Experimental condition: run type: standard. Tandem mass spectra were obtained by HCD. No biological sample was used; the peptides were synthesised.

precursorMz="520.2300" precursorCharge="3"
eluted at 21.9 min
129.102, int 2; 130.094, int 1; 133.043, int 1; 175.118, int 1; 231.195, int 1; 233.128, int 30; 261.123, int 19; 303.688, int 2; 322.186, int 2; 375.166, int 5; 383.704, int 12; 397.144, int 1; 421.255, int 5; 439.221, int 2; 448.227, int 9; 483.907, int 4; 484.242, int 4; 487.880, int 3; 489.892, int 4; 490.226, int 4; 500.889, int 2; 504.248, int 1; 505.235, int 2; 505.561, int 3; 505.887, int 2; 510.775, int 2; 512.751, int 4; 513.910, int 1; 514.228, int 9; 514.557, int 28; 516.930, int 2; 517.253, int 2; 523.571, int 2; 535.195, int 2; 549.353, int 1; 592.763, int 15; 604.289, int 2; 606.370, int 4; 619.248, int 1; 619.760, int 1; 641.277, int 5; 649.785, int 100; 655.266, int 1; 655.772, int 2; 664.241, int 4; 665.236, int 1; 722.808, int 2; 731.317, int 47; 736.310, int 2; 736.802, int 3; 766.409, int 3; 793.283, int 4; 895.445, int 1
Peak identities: y10²⁺ at 649.79; y11²⁺ at 731.32; a2 at 233.13; precursor-NH3³⁺ at 514.56; b2 at 261.12; y9²⁺ at 592.76; y6²⁺ at 383.70; precursor-H2O³⁺ at 514.23; y7²⁺ at 448.23; y3 at 421.26; b3 at 375.17; y10-NH3²⁺ at 641.28; b5 at 664.24; y8²⁺ at 512.75; y5 at 606.37; b6 at 793.28; y6 at 766.41; y11³⁺ at 487.88; y5²⁺ at 303.69; y2 at 322.19; y7-H2O²⁺ at 439.22; y11-NH3²⁺ at 722.81; b4 at 535.20; b10²⁺ at 619.25; y1 at 175.12; C(cam) immonium at 133.04; y7 at 895.45; y4 at 549.35
Top hit: PYNC(cam)EEC(cam)GKVFR [0.99]
PTMs: carbamidomethylation on C4 and carbamidomethylation on C7
Share of listed intensity explained: 86%
Order taken from the database: none